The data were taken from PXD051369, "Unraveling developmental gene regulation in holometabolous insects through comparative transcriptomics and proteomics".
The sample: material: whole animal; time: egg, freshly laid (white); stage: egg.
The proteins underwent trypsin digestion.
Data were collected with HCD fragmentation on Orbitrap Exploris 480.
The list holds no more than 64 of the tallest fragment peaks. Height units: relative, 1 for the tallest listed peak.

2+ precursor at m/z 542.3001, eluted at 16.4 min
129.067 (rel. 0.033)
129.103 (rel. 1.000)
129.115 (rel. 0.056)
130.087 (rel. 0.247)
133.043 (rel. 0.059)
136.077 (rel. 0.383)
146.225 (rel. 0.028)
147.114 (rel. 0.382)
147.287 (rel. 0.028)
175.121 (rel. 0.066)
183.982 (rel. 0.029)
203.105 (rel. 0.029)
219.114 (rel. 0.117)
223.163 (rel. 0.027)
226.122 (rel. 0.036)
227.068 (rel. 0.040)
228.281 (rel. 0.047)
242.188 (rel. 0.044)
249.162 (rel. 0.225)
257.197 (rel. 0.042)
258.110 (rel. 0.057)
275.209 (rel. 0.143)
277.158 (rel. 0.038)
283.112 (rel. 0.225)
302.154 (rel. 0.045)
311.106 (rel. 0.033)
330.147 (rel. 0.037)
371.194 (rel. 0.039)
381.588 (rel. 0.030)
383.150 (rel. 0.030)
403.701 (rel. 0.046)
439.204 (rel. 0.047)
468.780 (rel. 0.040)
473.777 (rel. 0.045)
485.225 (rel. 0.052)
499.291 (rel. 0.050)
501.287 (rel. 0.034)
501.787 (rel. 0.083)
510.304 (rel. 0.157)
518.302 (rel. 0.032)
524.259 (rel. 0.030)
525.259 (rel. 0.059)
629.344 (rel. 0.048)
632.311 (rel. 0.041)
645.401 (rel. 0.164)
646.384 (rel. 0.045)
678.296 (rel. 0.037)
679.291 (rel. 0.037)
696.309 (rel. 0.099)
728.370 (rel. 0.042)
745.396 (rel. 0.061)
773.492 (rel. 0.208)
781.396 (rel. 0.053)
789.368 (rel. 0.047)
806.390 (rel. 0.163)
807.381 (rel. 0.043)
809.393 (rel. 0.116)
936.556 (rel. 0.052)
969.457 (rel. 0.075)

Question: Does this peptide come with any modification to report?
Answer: Yes. Modification entry: oxidation on M1.

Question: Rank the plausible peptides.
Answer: M(ox)YKEQIKK (confidence 99%)

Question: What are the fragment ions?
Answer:
y1-18: 129.103
y1-17: 130.087
immonium Y: 136.077
y1: 147.114
y2-18: 257.197
y2: 275.209
a2: 283.112
b2: 311.106
internal-EQI: 371.194
b3: 439.204
y7^2+: 468.780
internal-KEQI: 499.291
precursor-64^2+: 510.304
b5-64: 632.311
y5: 645.401
b5-18: 678.296
b5: 696.309
b6-64: 745.396
y6: 773.492
a6: 781.396
b6: 809.393
y7: 936.556

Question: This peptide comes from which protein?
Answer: Vitellogenin (VG, Q27309), residues 1752 to 1759 (other genes whose proteins hold it: 1).

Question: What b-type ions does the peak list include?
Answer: b2, b3, b5 and b6.